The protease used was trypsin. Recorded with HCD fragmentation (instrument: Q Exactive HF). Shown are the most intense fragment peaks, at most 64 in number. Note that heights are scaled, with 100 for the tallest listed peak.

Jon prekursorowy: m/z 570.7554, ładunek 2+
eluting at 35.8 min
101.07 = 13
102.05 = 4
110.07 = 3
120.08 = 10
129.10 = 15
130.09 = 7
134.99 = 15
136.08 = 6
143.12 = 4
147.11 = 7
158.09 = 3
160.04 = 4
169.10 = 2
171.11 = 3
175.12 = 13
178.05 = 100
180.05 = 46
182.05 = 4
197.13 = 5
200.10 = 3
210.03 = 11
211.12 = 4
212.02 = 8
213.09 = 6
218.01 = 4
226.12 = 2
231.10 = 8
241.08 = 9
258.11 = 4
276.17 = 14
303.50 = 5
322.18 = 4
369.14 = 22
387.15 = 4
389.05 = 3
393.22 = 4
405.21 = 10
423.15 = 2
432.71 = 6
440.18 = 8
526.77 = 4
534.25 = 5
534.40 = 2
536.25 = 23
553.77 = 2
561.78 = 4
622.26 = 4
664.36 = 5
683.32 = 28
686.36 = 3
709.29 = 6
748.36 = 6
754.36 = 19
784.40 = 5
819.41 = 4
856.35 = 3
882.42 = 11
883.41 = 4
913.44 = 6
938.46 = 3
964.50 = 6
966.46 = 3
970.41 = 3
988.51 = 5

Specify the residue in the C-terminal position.
The residue is arginine (R).

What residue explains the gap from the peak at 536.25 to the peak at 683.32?
gap=147.07; residue=phenylalanine (F); residue mass=147.07

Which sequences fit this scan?
EEQAFMETR
Estimated probability: 99%

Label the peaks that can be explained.
101.07 imm. Q, 102.05 a1, 120.08 imm. F, 158.09 y1-NH3, 175.12 y1, 231.10 a2, 241.08 b2-H2O, 276.17 y2, 369.14 b3-H2O, 387.15 b3, 405.21 y3, 432.71 y7-H2O²⁺, 440.18 b4-H2O, 536.25 y4, 683.32 y5, 754.36 y6, 882.42 y7

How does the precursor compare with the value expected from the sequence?
Referenced to the computed m/z of 570.7531, the error is +4.0 ppm.

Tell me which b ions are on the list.
b3.

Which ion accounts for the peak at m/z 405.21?
The ion at m/z 405.21 is y3, corresponding to the last 3 residues (ETR), charge 1+.